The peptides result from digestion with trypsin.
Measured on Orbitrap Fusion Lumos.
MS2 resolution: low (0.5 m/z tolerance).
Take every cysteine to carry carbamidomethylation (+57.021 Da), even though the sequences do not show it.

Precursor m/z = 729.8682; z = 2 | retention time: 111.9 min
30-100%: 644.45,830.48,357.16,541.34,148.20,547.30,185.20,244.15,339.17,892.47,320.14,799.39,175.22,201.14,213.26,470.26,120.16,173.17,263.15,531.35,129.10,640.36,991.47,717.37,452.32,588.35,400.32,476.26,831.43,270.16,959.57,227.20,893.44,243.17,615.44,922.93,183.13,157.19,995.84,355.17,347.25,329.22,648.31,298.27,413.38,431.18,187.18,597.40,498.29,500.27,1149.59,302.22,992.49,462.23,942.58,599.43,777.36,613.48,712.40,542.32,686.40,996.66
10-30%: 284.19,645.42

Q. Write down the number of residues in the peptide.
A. A total of 15 residues.

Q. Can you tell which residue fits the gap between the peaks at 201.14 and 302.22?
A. That is a gap of 101.08, so it matches threonine (T) (residue mass 101.05).

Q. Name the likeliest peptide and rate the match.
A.
#1 EATAELLAIAGVGDE, confident

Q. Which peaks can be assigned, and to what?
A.
y1: 148.20
y2: 263.15
y3: 320.14
y5: 476.26
y6: 547.30
b2: 201.14
b3: 302.22
b6: 615.44
b8: 799.39
b2-H2O: 183.13
b3-H2O: 284.19
b4-H2O: 355.17
a2: 173.17

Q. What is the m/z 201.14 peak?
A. Peak at m/z 201.14, assigned b2: the first 2 residues (EA), charge 1+.

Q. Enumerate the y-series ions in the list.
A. y1, y2, y3, y5 and y6.

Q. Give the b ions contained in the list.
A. b2, b3, b6 and b8.